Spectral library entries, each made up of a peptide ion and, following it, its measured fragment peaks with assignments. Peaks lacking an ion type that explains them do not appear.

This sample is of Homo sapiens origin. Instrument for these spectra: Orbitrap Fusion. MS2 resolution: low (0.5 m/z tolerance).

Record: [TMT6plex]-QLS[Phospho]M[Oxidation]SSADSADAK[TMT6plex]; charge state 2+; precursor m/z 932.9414
#1 moz=330.2 int=19.4 ann=a_1
#2 moz=358.2 int=57.9 ann=b_1
#3 moz=376.2 int=21.8 ann=y_1
#4 moz=443.2 int=6.9 ann=a_2
#5 moz=447.2 int=92.5 ann=y_2
#6 moz=471.2 int=19.0 ann=b_2
#7 moz=540.3 int=27.9 ann=b_3-H3PO4
#8 moz=562.3 int=13.7 ann=y_3
#9 moz=610.3 int=4.7 ann=a_3
#10 moz=633.3 int=6.1 ann=y_4
#11 moz=687.2 int=3.5 ann=b_4-H3PO4
#12 moz=720.4 int=34.3 ann=y_5
#13 moz=835.2 int=9.3 ann=y_6
#14 moz=883.9 int=100.0 ann=prec-H3PO4^2
#15 moz=906.4 int=10.2 ann=y_7
#16 moz=993.4 int=13.0 ann=y_8
#17 moz=1047.4 int=4.8 ann=b_8-H3PO4
#18 moz=1080.5 int=12.6 ann=y_9
#19 moz=1081.3 int=3.8 ann=y_9 iso1
#20 moz=1145.4 int=4.1 ann=b_8
#21 moz=1232.5 int=21.7 ann=b_9
#22 moz=1296.5 int=4.3 ann=y_11-H3PO4
#23 moz=1320.5 int=10.0 ann=b_11-H3PO4
#24 moz=1409.6 int=8.2 ann=y_12-H3PO4
Conf.: 98%

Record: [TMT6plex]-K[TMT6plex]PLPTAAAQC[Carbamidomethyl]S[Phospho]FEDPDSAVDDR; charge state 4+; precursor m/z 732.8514
#1 moz=175.1 int=19.2 ann=y_1
#2 moz=290.1 int=24.3 ann=y_2
#3 moz=399.3 int=17.6 ann=b_3^2
#4 moz=405.1 int=10.3 ann=y_3
#5 moz=437.7 int=16.4 ann=y_8^2
#6 moz=495.2 int=6.1 ann=y_9^2
#7 moz=498.4 int=22.3 ann=b_5^2
#8 moz=504.2 int=13.1 ann=y_4
#9 moz=534.0 int=49.9 ann=b_6^2
#10 moz=569.5 int=100.0 ann=b_7^2
#11 moz=575.0 int=8.5 ann=y_5
#12 moz=587.3 int=14.9 ann=b_1
#13 moz=605.0 int=77.7 ann=b_8^2
#14 moz=662.2 int=30.6 ann=y_6
#15 moz=663.2 int=9.0 ann=y_6 iso1
#16 moz=667.8 int=9.7 ann=y_12-H3PO4^2
#17 moz=669.0 int=62.6 ann=b_9^2
#18 moz=777.2 int=12.6 ann=y_7
#19 moz=778.2 int=6.8 ann=y_7 iso1
#20 moz=783.5 int=9.3 ann=b_11-H3PO4^2
#21 moz=797.5 int=7.2 ann=b_3
#22 moz=857.4 int=10.0 ann=b_12-H3PO4^2 or y_8-NH3
#23 moz=874.3 int=54.4 ann=y_8
#24 moz=875.3 int=27.5 ann=y_8 iso1
#25 moz=979.1 int=7.0 ann=b_14-H3PO4^2
#26 moz=989.3 int=16.7 ann=y_9
#27 moz=990.3 int=7.6 ann=y_9 iso1
#28 moz=1118.3 int=6.1 ann=y_10
Conf.: 99%

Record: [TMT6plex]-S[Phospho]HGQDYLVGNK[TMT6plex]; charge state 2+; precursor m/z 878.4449
#1 moz=376.2 int=33.3 ann=y_1
#2 moz=436.1 int=20.0 ann=b_2-H3PO4
#3 moz=547.2 int=96.7 ann=y_3
#4 moz=548.2 int=40.2 ann=y_3 iso1
#5 moz=621.3 int=18.1 ann=b_4-H3PO4
#6 moz=646.4 int=53.0 ann=y_4
#7 moz=680.5 int=19.2 ann=y_10^2
#8 moz=719.2 int=18.3 ann=b_4
#9 moz=736.3 int=76.0 ann=b_5-H3PO4
#10 moz=742.4 int=26.7 ann=y_5-NH3
#11 moz=759.5 int=20.3 ann=y_5
#12 moz=834.2 int=46.9 ann=b_5
#13 moz=922.4 int=100.0 ann=y_6
#14 moz=1111.5 int=30.0 ann=b_8-H3PO4
#15 moz=1205.5 int=16.6 ann=y_9-NH3
#16 moz=1359.5 int=15.5 ann=y_10
Conf.: 99%